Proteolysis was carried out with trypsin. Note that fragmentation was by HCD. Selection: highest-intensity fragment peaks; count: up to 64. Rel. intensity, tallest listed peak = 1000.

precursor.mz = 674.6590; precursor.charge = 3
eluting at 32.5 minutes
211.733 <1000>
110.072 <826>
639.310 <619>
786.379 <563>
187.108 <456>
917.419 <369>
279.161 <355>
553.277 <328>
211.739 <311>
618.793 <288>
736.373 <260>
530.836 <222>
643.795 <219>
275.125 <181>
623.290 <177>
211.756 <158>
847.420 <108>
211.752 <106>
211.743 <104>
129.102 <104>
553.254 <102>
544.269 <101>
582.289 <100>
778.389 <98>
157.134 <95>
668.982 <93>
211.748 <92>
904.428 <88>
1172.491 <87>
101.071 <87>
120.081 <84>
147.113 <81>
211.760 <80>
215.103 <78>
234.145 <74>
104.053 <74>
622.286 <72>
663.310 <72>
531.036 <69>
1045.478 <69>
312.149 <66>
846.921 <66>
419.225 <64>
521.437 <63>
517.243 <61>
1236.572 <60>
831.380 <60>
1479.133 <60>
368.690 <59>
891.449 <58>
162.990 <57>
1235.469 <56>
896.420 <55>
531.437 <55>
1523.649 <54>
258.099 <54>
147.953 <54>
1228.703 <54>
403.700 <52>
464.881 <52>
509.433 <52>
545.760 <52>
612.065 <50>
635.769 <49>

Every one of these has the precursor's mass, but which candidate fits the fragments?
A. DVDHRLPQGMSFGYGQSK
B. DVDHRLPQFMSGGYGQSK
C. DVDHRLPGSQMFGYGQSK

The answer is C. In terms of matched b and y ions, the counts are 17 for A, 14 for B and 20 for C.

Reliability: 0.99
Explained peaks:
  110.072 H immonium
  639.310 y6
  786.379 y7
  187.108 a2
  917.419 y8
  553.277 b10^2
  618.793 b11^2
  736.373 b6
  643.795 y12^2
  623.290 b5
  847.420 y15^2 M+1
  129.102 y1-H2O
  544.269 b10-H2O^2
  582.289 y5
  778.389 y14^2
  668.982 prec-NH3^3
  904.428 y16^2
  101.071 Q immonium
  120.081 F immonium
  147.113 y1
  215.103 b2
  234.145 y2
  104.053 M immonium
  622.286 y6-NH3
  1045.478 y9
  312.149 b5^2
  846.921 y15^2
  419.225 y4
  1236.572 b11
  368.690 b6^2